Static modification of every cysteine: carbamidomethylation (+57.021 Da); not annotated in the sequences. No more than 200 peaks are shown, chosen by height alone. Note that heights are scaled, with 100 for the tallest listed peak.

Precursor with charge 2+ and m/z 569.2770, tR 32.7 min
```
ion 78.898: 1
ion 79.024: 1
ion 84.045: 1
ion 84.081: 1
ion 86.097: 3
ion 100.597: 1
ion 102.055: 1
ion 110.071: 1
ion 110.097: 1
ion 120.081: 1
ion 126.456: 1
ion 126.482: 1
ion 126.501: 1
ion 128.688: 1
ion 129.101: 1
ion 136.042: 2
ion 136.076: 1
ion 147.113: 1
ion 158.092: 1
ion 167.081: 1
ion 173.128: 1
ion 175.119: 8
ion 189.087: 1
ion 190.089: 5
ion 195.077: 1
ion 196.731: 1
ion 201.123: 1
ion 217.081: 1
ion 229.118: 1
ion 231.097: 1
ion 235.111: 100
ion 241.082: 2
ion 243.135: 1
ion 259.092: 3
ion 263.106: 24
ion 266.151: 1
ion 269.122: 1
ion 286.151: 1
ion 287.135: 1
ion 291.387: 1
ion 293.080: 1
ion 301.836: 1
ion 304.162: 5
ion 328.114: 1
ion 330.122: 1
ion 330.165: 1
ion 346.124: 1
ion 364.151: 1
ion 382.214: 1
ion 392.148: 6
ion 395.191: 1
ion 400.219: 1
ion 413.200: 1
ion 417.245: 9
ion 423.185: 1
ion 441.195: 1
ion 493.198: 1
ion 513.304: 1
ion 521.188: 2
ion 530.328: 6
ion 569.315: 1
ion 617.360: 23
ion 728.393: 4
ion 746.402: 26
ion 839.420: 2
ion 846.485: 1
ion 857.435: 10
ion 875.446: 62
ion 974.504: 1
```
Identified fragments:
mz,ion
175.119,y1 +R
304.162,y2 +E
417.245,y3 +L
530.328,y4 +L
617.360,y5 +S
746.402,y6 +E
875.446,y7 +E
263.106,b2 +M(diox)V
392.148,b3 +E
521.188,b4 +E
158.092,y1-NH3
286.151,y2-H2O
287.135,y2-NH3
400.219,y3-NH3
513.304,y4-NH3
728.393,y6-H2O
857.435,y7-H2O
136.042,a1
235.111,a2
364.151,a3
493.198,a4
173.128,int(SL-CO)
189.087,int(ES-CO)
201.123,int(SL)
217.081,int(ES)
229.118,int(VE)
231.097,int(EE-CO)
241.082,int(EE-H2O)
243.135,int(LE)
259.092,int(EE)
328.114,int(EES-H2O)
330.165,int(ESL)
346.124,int(EES)
84.045,E-H2O immonium
86.097,L/I immonium
102.055,E immonium
Possible sequences: {"M(diox)VEESLLER": "good, 90%"}
Bonds covered: 7 of 8; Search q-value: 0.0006; Protein match: NADH-cytochrome b5 reductase (SMACR_08879, A0A8S9A0G8); Residues: 1-9; Residues whose order the peaks leave open: M1-V2

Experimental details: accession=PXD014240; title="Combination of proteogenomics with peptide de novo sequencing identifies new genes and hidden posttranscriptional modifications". The sample originates from Sordaria macrospora. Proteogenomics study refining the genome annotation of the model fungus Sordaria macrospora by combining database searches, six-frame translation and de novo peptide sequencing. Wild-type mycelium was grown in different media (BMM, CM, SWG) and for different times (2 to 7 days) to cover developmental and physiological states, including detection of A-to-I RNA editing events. Sample conditions: strain: R19027 (wild type); genotype: wild type; genome: PRJNA391581; material: mycelium; time: 7 days; medium: BMM liquid medium; method: trypsin digestion, pH 8. Proteins were digested with trypsin.